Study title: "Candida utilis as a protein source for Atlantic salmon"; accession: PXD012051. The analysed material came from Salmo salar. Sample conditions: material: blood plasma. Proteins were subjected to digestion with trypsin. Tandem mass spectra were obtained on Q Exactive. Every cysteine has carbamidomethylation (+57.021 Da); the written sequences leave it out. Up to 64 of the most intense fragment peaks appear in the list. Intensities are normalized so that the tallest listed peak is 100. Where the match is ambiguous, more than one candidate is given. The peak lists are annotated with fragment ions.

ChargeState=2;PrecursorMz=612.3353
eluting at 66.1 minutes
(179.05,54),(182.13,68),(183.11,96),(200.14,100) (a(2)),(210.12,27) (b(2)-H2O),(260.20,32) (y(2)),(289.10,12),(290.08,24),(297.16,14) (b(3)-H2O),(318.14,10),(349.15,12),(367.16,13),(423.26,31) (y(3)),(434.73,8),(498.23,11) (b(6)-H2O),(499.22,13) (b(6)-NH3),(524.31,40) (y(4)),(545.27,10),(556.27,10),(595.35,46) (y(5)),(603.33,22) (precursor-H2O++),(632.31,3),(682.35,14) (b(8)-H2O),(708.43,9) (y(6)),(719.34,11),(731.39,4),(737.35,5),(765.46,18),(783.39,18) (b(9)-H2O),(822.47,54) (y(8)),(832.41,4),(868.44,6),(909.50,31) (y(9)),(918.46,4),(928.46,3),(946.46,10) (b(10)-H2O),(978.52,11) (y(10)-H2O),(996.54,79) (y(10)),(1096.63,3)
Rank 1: QVSSGGLATYLK 99%
Mods: none | Calculated mass: 1222.6558 Da | Error: +0.2 ppm | Intensity explained: 60% | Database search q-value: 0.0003 | From protein: Complement C1q subcomponent subunit C (c1qc, A0ABM3CI90) | Residues: 198-209 | Organism: Salmo salar | Precursor neutral mass: 1222.656 Da | Residues the ladder does not order: Q1-V2, L11-K12